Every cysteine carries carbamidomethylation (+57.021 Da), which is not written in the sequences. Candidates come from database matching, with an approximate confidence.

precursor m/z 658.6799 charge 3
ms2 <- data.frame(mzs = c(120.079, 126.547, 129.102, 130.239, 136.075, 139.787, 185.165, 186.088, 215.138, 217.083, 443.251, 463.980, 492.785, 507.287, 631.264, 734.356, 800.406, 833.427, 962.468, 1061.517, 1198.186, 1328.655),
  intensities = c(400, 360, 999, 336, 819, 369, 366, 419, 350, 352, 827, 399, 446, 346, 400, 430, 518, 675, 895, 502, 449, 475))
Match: KVDDKDVLVEVELEESK
Estimated confidence: 90%
Formula: C85H144N20O33 | Error: -1.3 ppm
Ions assigned: y1-H2O (129.102) | y6 (734.356) | b7 (800.406) | y7 (833.427) | y8 (962.468)

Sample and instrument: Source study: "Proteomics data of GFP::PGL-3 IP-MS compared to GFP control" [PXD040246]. The biological source of the sample is Caenorhabditis elegans. Sample details: material: embryos; treatment: heat stress (26 °C); extract: GFP-Trap immunoprecipitation. Proteins were digested with trypsin. Instrument and fragmentation method: Orbitrap Exploris 480, HCD.